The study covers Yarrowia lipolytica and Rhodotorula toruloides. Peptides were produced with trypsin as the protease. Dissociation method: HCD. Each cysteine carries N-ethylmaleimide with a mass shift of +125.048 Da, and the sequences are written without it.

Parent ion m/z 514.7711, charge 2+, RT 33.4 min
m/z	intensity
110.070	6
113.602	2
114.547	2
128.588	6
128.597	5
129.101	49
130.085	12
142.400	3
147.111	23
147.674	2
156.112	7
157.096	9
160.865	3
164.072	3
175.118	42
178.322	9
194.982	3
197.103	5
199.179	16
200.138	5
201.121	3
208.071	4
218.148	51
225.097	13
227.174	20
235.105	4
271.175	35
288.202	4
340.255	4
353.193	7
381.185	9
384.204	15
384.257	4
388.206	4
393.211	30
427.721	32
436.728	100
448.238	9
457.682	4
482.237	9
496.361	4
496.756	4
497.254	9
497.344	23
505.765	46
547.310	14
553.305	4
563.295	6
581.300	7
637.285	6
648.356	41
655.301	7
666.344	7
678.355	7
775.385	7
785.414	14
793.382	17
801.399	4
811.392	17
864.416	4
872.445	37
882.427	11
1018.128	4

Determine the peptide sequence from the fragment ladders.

The precursor sits at m/z 514.7711 with charge 2+, so the neutral mass is 1027.528 Da.

y ladder as read from the C-terminus, with water plus a proton (19.018) as the base:
y1 147.111: +128.093 = K
y2 218.148: +71.037 = A
y4 448.238: +230.090 = tentatively E + T, or M + V, order unknown
y5 547.310: +99.072 = V
y6 648.356: +101.046 = T
y7 785.414: +137.058 = H
y8 872.445: +87.031 = S
From: last y ion; to: whole peptide (MH+); difference: 156.09 = tentatively R, or G + V, order unknown

From the N-terminus, the b series, with one proton (1.007) as its origin:
b(n) 157.096: +156.089 = tentatively R, or G + V, order unknown
b(n) 381.185: +224.089 = tentatively H + S, order unknown
b(n) 482.237: +101.052 = T
b(n) 581.300: +99.063 = V
b(n) 811.392: +230.092 = tentatively E + T, or M + V, order unknown
b(n) 882.427: +71.035 = A
(MH+ - H2O) less the final b ion: 128.10 = K

These steps get as far as {156.089}SHTV{230.092}AK, leaving the gaps open.

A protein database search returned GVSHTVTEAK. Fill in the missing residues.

GV weighs 156.090, for the gap of 156.089.
TE weighs 230.090, for the gap of 230.092.
Calculated mass 1027.530 Da; observed 1027.528 Da.

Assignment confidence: 0.99
Marked peaks: [(110.070, "H immonium"), (129.101, "a2"), (130.085, "y1-NH3"), (147.111, "y1"), (157.096, "b2"), (197.103, "internal-SH-CO"), (200.138, "y2-H2O"), (201.121, "y2-NH3"), (218.148, "y2"), (225.097, "internal-SH"), (353.193, "a4"), (381.185, "b4"), (384.204, "y7-H2O^2"), (393.211, "y7^2"), (427.721, "y8-H2O^2"), (436.728, "y8^2"), (448.238, "y4"), (482.237, "b5"), (505.765, "precursor-H2O^2"), (547.310, "y5"), (553.305, "a6"), (563.295, "b6-H2O"), (581.300, "b6"), (648.356, "y6"), (785.414, "y7"), (793.382, "b8-H2O"), (811.392, "b8"), (864.416, "b9-H2O"), (872.445, "y8"), (882.427, "b9")]